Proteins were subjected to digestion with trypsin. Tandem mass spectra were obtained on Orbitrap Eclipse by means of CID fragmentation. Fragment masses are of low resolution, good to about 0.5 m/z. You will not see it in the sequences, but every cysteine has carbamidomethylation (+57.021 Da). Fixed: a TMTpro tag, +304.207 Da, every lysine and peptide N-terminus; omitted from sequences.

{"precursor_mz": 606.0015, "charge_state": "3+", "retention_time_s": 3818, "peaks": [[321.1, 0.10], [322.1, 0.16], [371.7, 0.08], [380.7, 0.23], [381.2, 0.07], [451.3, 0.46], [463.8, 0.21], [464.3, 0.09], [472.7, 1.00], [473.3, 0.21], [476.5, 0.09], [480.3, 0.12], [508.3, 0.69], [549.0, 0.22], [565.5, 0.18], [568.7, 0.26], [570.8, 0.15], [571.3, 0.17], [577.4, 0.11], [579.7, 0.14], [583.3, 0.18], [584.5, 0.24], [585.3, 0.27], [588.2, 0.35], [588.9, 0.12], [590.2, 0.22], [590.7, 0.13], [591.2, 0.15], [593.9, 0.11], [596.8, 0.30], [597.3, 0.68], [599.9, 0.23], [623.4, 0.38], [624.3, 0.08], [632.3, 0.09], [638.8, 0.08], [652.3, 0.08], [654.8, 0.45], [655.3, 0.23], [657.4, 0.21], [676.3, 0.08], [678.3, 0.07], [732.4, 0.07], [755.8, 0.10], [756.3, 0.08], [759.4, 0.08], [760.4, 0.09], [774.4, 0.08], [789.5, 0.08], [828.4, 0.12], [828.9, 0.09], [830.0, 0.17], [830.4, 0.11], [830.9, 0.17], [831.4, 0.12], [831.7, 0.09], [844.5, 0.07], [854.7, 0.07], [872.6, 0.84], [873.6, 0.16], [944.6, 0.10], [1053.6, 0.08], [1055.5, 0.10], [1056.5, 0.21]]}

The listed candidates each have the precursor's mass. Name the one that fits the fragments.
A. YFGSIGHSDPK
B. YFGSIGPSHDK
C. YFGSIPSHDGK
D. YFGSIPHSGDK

Choice C, YFGSIPSHDGK. Per candidate, the matched b and y ions number 6 for A, 5 for B, 12 for C and 7 for D.

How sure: 0.99
Marked peaks:
y1: 451.3
y2: 508.3
y3: 623.4
y4: 760.4
y4(2+): 381.2
y6: 944.6
y6(2+): 472.7
b4: 759.4
b5: 872.6
b7: 1056.5
b9(2+): 654.8
y5-NH3: 830.4
a5: 844.5
b8(2+) or b2-H2O: 597.3
y3 iso1: 624.3
b5 iso1: 873.6